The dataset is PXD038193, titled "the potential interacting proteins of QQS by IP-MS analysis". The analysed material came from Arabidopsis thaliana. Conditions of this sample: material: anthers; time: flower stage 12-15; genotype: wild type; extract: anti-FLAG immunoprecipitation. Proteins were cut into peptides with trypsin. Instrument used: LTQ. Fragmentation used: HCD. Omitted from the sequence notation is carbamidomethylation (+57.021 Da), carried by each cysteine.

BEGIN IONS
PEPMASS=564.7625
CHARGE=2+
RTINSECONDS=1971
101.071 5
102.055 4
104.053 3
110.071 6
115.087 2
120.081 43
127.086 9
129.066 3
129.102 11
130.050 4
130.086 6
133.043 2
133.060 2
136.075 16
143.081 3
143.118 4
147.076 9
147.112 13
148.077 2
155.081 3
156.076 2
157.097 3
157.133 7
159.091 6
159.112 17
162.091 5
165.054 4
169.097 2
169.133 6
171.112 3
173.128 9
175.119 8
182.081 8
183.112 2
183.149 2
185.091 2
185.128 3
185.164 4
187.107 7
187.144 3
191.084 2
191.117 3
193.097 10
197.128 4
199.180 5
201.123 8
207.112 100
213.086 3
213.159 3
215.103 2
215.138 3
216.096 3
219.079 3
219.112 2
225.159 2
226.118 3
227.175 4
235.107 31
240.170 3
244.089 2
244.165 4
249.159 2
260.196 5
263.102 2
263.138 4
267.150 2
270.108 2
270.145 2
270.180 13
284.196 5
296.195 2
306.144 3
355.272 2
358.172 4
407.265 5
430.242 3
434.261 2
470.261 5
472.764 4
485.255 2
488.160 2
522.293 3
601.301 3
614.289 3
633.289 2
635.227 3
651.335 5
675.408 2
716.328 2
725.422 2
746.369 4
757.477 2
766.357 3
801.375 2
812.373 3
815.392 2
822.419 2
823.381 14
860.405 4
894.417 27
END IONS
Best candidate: SFAGDEDFLK
Chance of being right: 99%
Mods: none | Molecular formula: C51H73N11O18 | Calculated mass: 1127.5135 Da | Precursor error: -2.7 ppm | Intensity explained: 47% | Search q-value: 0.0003 | Peptide ends: one end was not made by the enzyme
Fragment ions:
- 101.071: internal AG-CO
- 102.055: immonium E
- 120.081: immonium F
- 129.066: internal AG
- 129.102: y1-H2O
- 130.086: y1-NH3
- 147.112: y1
- 191.117: internal FA-CO
- 207.112: a2
- 219.112: internal FA
- 235.107: b2
- 260.196: y2
- 263.102: internal DF
- 306.144: b3
- 407.265: y3
- 522.293: y4
- 651.335: y5
- 766.357: y6
- 823.381: y7
- 894.417: y8